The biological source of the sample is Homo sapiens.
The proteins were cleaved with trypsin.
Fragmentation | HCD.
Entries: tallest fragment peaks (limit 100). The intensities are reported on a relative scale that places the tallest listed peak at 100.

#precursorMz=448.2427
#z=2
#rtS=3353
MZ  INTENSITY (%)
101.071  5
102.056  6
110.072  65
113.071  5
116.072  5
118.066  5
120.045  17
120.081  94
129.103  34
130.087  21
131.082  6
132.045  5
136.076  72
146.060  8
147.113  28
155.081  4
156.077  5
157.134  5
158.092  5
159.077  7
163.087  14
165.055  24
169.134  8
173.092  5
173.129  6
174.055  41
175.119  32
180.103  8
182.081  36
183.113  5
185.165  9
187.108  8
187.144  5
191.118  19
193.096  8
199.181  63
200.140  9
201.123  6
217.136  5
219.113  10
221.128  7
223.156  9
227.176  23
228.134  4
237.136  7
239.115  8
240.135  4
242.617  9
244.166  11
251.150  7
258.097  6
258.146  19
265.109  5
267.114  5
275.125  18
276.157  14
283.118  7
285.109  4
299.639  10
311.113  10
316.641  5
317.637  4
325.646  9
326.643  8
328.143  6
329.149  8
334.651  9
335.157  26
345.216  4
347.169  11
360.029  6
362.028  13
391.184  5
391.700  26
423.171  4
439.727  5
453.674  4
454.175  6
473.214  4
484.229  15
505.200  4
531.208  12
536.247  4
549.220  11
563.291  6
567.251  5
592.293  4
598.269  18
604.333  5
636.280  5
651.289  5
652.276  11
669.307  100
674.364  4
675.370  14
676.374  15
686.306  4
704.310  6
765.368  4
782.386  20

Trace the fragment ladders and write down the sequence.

At charge 2+, a precursor m/z of 448.2427 gives a neutral mass of 894.471 Da.

y ions: C-terminus first, starting mass water plus a proton (19.018):
y1 175.119: +156.101 = R
y3 347.169: +172.050 = a gap that may be D + G (this step gives no order)
y4 484.229: +137.060 = H
y5 598.269: +114.040 = N
y6 669.307: +71.038 = A
y7 782.386: +113.079 = L/I
MH+ minus the last y ion: 113.09 = L/I

Combined: LLANH[172.050 Da]R. These steps give only the mass of each gap. L = Leu or Ile.

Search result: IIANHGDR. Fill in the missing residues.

Gap 172.050 -> GD (172.048)
The peptide's calculated mass is 894.467 Da.

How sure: 0.99
Peaks accounted for: 175.119 = y1, 347.169 = y3, 484.229 = y4, 242.617 = y4++, 598.269 = y5, 299.639 = y5++, 669.307 = y6, 335.157 = y6++, 782.386 = y7, 391.700 = y7++, 227.176 = b2, 158.092 = y1-NH3, 652.276 = y6-NH3, 326.643 = y6-NH3++, 765.368 = y7-NH3, 199.181 = a2, 439.727 = prec-NH3++, 110.072 = immonium H